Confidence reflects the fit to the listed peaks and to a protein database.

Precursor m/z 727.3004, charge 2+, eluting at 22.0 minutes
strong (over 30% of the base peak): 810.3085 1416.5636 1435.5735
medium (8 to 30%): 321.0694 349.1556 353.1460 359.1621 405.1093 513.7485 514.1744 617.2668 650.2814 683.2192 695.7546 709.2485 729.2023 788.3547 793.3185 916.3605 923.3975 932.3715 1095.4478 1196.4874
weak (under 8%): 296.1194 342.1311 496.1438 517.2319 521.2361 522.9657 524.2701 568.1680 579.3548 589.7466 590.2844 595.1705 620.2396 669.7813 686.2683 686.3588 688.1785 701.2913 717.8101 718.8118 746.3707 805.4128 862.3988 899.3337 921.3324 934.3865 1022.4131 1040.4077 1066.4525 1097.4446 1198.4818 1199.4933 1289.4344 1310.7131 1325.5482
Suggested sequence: QETGDLC(cam)EDC(cam)VK
Probability: 0.99
Modified residues: carbamidomethylation on C7 and carbamidomethylation on C10
Monoisotopic mass: 1452.5861 Da
Backbone bonds with an ion: 7 of 11
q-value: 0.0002
Order not fixed by the main ion series: G4-D5, D9-K12
Peak identities: b3-17 (342.1311) | b3 (359.1621) | int(C(cam)ED) (405.1093) | b5-17 (514.1744) | y4 (521.2361) | y10-18(2+) (589.7466) | y5 (650.2814) | y6 (810.3085) | y7 (923.3975) | y9 (1095.4478) | y10 (1196.4874) | y11 (1325.5482)

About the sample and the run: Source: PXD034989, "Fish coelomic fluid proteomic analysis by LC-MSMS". Enzyme: trypsin. The mass spectrometer was timsTOF Pro.